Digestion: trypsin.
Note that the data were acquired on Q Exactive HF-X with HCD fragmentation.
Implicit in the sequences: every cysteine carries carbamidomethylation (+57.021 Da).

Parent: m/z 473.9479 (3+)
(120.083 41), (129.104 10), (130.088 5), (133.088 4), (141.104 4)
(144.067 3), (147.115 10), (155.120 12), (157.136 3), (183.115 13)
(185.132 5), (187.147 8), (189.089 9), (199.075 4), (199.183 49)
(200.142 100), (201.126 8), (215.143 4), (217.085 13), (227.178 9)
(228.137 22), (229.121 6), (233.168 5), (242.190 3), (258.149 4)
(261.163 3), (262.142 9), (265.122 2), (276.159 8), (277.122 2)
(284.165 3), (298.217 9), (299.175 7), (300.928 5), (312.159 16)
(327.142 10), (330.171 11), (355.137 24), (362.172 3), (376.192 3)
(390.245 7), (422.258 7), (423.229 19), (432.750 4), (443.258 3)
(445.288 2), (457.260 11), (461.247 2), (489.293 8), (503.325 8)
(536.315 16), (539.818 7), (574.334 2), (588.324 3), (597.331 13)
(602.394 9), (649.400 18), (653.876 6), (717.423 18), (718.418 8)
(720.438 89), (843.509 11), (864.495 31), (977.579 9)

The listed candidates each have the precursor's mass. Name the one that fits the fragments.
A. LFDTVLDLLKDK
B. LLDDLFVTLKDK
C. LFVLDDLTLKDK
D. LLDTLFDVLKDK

Choose D, LLDTLFDVLKDK. In terms of matched b and y ions, the counts are 6 for A, 7 for B, 5 for C and 14 for D.

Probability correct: 0.99
Interpreted peaks:
mz,ion
120.08,imm F
129.10,y1-H2O
130.09,y1-NH3
147.12,y1
199.18,a2
227.18,b2
262.14,y2
312.16,int LDT-H2O
330.17,int LDT
376.19,int LFD
432.75,y7 2+
443.26,b4
489.29,y8 2+
503.33,y4
539.82,y9 2+
588.32,y10-H2O 2+
597.33,y10 2+
602.39,y5
653.88,y11 2+
717.42,y6
864.50,y7
977.58,y8
Looks chimeric with: NIALLFEK (2+, m/z 474.29): b2 228.14, y2 276.16, b3 299.18, y3 423.23, y4 536.32, y5 649.40, y6 720.44